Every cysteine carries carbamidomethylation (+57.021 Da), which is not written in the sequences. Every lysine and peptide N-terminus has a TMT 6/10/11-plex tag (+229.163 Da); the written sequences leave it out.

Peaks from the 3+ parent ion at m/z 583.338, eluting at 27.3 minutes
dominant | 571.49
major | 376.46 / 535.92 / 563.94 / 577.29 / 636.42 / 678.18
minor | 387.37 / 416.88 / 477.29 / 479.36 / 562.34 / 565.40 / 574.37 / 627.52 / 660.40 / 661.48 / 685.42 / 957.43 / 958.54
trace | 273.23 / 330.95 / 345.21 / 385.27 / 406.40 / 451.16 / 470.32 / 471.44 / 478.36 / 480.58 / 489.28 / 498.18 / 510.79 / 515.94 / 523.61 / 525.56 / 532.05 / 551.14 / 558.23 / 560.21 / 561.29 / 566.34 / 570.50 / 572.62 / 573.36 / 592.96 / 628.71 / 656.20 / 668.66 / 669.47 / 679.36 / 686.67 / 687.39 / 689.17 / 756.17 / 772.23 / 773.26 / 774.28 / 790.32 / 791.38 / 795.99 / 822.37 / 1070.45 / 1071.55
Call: LQDVSGQLNSTK
Confidence: almost certain
Mods: only the fixed ones
Theoretical neutral mass: 1746.9882 Da
Intensity explained: 45%
Cleavages seen: 6 of 11
Taxon: Homo sapiens
Precursor neutral mass: 1746.992 Da
Peaks accounted for:
m/z 376.46: y1
m/z 477.29: y2
m/z 478.36: y2 13C
m/z 479.36: b7++
m/z 535.92: b8++
m/z 558.23: a3
m/z 577.29: prec-H2O+++
m/z 636.42: b10++
m/z 660.40: y4-H2O
m/z 678.18: y4
m/z 679.36: y4 13C
m/z 685.42: b4
m/z 772.23: b5
m/z 773.26: b5 13C
m/z 957.43: b7
m/z 958.54: b7 13C
m/z 1070.45: b8
m/z 1071.55: b8 13C

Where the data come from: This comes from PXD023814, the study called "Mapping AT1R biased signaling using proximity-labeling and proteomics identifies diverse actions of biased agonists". This one is from Homo sapiens. Recorded for this sample: material: cells (streptavidin-enriched proximity-labeled proteins); genotype: doxycycline-inducible AT1R-APEX overexpression; extract: biotin-streptavidin enrichment; method: TMT multiplexed labeling, Orbitrap. Cleavage enzyme: trypsin. Fragmentation = CID. Low-resolution MS/MS; allow 0.5 m/z on fragment masses.